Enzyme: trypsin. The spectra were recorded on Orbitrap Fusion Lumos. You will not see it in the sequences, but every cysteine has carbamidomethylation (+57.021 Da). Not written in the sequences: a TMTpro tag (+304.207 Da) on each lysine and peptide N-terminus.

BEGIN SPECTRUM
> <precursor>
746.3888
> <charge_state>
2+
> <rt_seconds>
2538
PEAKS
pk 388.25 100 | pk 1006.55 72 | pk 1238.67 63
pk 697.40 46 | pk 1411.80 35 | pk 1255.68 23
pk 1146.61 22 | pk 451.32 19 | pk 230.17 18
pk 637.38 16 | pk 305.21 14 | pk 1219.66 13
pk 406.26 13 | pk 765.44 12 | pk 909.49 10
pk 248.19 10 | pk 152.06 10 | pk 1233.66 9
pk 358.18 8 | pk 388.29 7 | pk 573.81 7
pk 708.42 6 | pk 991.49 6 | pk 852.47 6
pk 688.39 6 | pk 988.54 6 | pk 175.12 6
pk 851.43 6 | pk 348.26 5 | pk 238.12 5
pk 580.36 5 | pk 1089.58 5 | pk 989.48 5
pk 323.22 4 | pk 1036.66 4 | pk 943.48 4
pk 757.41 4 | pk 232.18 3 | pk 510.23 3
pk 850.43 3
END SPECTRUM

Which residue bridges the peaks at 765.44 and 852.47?
The distance between the peaks is 87.03, which fits the residue mass of serine (S), 87.03.

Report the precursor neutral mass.
1490.763 Da, i.e. (m/z − 1.00728) × 2.

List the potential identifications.
T(+79.97)PGSGAGEK (confidence 0.99)

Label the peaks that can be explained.
1006.55 is y8, 697.40 is p-H3PO4^2+, 451.32 is y1, 637.38 is y3, 305.21 is cleaved tag, 765.44 is y5, 909.49 is y7, 708.42 is y4, 852.47 is y6, 988.54 is y8-H2O, 580.36 is y2, 943.48 is b8-H3PO4, 757.41 is b6-H3PO4

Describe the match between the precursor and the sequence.
The calculated value is m/z 746.3886, and the resulting error is +0.2 ppm.

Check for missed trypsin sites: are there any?
No.